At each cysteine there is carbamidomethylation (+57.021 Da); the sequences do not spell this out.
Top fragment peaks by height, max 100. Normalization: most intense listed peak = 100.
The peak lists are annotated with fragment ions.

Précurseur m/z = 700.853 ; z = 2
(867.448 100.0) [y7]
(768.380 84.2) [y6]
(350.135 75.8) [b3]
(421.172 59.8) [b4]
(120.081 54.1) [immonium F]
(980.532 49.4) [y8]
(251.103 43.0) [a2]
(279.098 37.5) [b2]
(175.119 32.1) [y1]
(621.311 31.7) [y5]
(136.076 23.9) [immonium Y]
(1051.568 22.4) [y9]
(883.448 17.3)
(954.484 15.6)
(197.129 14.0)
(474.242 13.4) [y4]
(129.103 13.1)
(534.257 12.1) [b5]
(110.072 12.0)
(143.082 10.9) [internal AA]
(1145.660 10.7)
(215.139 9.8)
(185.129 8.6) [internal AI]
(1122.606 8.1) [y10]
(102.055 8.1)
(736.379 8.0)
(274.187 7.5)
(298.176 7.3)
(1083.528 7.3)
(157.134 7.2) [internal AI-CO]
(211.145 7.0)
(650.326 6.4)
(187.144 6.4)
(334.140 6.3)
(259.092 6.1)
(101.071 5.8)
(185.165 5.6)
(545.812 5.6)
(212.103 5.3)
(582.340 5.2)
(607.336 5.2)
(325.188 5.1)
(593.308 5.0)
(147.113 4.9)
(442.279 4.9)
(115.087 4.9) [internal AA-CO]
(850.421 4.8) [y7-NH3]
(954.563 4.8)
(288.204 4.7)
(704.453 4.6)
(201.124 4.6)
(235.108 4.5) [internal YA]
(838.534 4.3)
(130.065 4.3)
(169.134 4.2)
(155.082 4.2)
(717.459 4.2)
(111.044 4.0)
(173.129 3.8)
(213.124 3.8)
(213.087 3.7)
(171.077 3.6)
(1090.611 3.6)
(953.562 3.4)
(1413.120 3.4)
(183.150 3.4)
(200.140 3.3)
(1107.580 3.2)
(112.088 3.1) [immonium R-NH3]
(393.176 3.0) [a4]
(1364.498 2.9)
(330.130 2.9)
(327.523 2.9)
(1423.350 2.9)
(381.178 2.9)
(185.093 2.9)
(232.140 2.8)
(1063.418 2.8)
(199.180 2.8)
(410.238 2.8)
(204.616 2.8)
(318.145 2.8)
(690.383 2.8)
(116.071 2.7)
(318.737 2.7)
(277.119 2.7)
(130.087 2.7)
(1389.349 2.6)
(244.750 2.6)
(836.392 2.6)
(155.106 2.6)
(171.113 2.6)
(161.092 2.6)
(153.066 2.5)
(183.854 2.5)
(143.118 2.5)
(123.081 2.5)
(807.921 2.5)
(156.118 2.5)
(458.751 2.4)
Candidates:
1) DYAAIVFFANNR - firm, 99%
Share of listed intensity explained: 65%
Bond coverage: 8 of 11
Taxon: Homo sapiens
Residues the ladder does not order: D1-Y2, A9-N11

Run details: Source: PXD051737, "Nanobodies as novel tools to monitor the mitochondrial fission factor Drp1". In terms of species, the sample is from Homo sapiens. Experimental condition: strain: HEK293; material: cell lysate pull-down (bound fraction); extract: nanotrap immunoprecipitation. The peptides come from proteins digested with trypsin. Run on Q Exactive HF. Fragment m/z values are singly charged equivalents where a charge could be assigned, and as recorded otherwise.